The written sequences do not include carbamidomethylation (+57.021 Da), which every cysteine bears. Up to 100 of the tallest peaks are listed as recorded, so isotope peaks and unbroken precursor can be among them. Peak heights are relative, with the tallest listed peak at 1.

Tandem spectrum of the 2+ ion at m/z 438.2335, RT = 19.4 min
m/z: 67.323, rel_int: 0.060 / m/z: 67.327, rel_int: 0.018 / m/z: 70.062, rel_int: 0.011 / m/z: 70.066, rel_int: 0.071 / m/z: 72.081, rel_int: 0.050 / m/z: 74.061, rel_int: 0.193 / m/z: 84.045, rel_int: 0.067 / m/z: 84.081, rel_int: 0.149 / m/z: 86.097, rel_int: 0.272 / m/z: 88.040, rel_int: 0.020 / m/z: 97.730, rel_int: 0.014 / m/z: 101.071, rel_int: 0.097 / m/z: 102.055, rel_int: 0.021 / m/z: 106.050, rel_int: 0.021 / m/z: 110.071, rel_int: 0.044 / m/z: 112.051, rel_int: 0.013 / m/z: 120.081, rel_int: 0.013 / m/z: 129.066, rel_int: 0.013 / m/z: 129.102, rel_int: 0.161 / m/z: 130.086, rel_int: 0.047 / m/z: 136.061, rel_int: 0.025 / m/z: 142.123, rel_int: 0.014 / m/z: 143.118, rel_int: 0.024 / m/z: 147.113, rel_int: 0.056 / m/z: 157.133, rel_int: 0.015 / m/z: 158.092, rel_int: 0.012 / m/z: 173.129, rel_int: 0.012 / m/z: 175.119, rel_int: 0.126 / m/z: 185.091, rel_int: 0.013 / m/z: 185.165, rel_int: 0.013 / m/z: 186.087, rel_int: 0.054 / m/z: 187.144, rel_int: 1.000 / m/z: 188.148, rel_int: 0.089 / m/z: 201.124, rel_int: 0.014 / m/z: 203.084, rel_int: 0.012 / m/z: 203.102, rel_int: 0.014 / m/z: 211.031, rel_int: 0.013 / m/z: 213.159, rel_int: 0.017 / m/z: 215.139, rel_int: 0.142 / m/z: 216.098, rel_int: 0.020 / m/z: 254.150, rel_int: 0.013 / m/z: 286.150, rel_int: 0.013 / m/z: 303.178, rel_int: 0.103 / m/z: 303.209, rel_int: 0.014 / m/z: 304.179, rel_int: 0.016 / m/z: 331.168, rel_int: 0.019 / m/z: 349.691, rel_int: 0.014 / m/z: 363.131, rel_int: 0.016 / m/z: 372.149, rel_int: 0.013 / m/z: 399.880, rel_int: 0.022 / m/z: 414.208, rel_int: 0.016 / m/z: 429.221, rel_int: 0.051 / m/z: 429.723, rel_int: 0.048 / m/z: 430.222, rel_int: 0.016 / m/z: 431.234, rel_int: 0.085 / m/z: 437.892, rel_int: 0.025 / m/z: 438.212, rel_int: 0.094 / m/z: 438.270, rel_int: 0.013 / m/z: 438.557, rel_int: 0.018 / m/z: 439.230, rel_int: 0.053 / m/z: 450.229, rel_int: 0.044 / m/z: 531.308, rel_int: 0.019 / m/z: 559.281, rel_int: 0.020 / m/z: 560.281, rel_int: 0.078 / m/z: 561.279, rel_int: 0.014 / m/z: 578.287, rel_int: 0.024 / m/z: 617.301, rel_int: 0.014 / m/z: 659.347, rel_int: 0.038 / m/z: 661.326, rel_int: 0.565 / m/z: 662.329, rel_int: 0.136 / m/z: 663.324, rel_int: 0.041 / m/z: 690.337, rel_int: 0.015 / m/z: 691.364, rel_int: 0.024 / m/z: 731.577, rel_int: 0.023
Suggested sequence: TITEQQR (0.98)
Modifications: none | Error: +1.8 ppm | Intensity explained: 67% | Bonds covered: 5 of 6 | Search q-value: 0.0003 | Precursor neutral mass: 874.452 Da
Ion assignments:
a2	187.144
y5	661.326
imm L/I	86.097
a1	74.061
b2	215.139
y5 isotope	662.329
y1	175.119
y2	303.178
imm Q	101.071
a2 isotope	188.148
y3	431.234
y4	560.281
imm E-H2O	84.045
precursor-H2O++	429.221
precursor-H2O++ isotope	429.723
imm E	102.055
y5++	331.168
y3-NH3	414.208
precursor-H2O++ 2nd isotope	430.222
y2 isotope	304.179
y4 isotope	561.279
y2-NH3	286.150
y1-NH3	158.092

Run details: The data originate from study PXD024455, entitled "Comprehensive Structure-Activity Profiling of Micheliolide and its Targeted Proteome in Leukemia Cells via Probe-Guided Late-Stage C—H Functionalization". Sample organism: Homo sapiens. The sample: strain: M9-ENL1; material: cell lysate; extract: neutravidin pull-down with biotinylated micheliolide probe. Cleaved with trypsin. The spectra come from Q Exactive Plus, and fragmentation was by HCD.